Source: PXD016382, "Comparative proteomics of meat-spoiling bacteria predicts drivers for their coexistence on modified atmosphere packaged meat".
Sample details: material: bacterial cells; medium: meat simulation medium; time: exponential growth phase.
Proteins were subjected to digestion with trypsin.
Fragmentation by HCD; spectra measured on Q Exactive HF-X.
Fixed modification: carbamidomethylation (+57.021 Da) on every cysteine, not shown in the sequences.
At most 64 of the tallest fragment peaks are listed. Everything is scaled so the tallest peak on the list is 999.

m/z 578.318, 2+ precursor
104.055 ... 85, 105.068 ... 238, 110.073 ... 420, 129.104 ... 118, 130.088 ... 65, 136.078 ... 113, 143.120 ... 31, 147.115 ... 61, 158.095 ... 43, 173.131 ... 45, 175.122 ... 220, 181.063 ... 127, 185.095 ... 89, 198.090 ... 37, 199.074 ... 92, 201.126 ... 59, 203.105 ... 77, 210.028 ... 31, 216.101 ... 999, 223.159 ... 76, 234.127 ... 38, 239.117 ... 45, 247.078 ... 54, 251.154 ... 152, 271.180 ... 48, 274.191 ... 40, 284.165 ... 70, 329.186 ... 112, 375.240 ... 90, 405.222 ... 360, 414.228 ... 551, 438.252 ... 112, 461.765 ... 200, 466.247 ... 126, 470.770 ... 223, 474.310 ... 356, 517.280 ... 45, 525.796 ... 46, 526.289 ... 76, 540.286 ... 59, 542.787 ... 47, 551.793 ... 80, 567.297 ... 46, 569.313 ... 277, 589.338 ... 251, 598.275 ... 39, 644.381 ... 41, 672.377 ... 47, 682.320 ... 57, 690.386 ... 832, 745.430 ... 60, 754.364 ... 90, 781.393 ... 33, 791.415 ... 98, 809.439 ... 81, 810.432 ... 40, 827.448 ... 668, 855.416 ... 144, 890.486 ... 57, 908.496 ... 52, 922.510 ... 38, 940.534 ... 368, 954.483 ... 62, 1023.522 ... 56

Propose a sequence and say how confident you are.
SQLHTDVSLR
Chance of being right: 0.99

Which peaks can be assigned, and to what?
[(175.122, "y1"), (375.240, "y3"), (474.310, "y4"), (589.338, "y5"), (690.386, "y6"), (827.448, "y7"), (414.228, "y7^2"), (940.534, "y8"), (470.770, "y8^2"), (216.101, "b2"), (329.186, "b3"), (466.247, "b4"), (567.297, "b5"), (682.320, "b6"), (781.393, "b7"), (158.095, "y1-17"), (271.180, "y2-17"), (672.377, "y6-18"), (809.439, "y7-18"), (405.222, "y7-18^2"), (461.765, "y8-18^2"), (525.796, "y9-18^2"), (526.289, "y9-17^2"), (198.090, "b2-18"), (199.074, "b2-17"), (438.252, "a4"), (569.313, "precursor-18^2"), (173.131, "int(SL-28)"), (201.126, "int(SL)"), (223.159, "int(LH-28)"), (239.117, "int(HT)"), (251.154, "int(LH)"), (110.073, "H immonium")]

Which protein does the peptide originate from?
Large ribosomal subunit assembly factor BipA (typA, A0A2R8A0V0, Carnobacterium divergens), residues 341 to 350; it is shared, with other genes numbering 1.

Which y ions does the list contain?
y1, y3, y4, y5, y6, y7 and y8.